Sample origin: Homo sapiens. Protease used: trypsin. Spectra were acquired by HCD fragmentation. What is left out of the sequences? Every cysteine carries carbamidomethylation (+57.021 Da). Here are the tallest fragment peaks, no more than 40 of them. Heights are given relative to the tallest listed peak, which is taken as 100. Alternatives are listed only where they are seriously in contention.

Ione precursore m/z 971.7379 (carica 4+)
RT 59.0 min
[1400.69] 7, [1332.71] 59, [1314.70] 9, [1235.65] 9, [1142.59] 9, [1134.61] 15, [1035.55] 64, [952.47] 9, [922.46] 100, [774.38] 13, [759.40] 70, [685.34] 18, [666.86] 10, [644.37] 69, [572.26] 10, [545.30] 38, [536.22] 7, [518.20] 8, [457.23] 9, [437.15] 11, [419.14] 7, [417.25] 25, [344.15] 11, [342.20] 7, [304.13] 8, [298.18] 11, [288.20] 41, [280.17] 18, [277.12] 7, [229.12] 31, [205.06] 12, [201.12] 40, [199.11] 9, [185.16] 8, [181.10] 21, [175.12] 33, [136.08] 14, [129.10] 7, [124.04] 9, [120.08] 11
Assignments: 175.12 y1, 288.20 y2, 417.25 y3, 545.30 y4, 644.37 y5, 759.40 y6, 922.46 y7, 1035.55 y8, 1134.61 y9, 1332.71 y11, 666.86 y11++, 229.12 b2, 342.20 b3, 457.23 b4, 572.26 b5, 685.34 b6, 1142.59 b10, 1400.69 b13, 774.38 b14++, 952.47 b17++, 1314.70 y11-H2O, 201.12 a2, 181.10 TP-H2O internal, 199.11 TP internal, 205.06 GM[Oxidation] internal, 277.12 FE internal, 280.17 PTV-H2O internal, 298.18 PTV internal, 304.13 VGM[Oxidation] internal, 344.15 IDD internal, 437.15 GM[Oxidation]MT internal, 120.08 immonium F, 136.08 immonium Y
Match: DLIDDLKSELSGNFEQVIVGM[Oxidation]MTPTVLYDVQELR [toss-up] / DLIDDLKSELSGNFEQVIVGMM[Oxidation]TPTVLYDVQELR [toss-up]
The doubt is over which residue is modified.
Taxon: Homo sapiens
Precursor neutral mass: 3882.922 Da